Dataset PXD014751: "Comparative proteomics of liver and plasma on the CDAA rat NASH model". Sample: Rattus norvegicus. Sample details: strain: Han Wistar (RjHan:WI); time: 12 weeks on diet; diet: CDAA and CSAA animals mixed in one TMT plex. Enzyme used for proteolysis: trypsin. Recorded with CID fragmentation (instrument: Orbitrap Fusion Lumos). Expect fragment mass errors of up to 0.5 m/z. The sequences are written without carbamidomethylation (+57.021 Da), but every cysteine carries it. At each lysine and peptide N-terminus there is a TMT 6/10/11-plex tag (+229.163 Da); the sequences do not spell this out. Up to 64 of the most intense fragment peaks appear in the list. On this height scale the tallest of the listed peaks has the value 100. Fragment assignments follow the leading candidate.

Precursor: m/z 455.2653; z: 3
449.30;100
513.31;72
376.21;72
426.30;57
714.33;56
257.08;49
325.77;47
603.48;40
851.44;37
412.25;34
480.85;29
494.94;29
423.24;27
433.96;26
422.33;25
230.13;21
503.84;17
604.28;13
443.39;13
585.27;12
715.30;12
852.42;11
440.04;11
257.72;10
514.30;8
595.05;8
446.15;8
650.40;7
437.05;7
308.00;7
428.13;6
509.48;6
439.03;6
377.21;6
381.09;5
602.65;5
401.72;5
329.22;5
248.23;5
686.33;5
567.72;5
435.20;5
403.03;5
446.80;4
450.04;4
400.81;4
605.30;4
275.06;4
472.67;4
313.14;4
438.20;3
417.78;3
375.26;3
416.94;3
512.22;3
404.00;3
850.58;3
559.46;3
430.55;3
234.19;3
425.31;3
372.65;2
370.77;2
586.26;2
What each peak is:
376.21  y1 +K
513.31  y2 +H
257.08  y2^2
650.40  y3 +H
325.77  y3^2
329.22  b1 +V
585.27  b3 +QQ
714.33  b4 +E
851.44  b5 +H
426.30  b5^2
494.94  b6^2 +H
449.30  parent-H2O^3
377.21  y1 13C
514.30  y2 13C
586.26  b3 13C
715.30  b4 13C
852.42  b5 13C
Proposed peptide: VQQEHHK
Probability correct: 95%
Alternative assignments: nothing close
Formula: C54[13C]8H100N16[15N]2O16
Monoisotopic mass: 1362.7774 Da
Cleavages seen: 5 of 6
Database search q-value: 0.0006
Precursor neutral mass: 1362.774 Da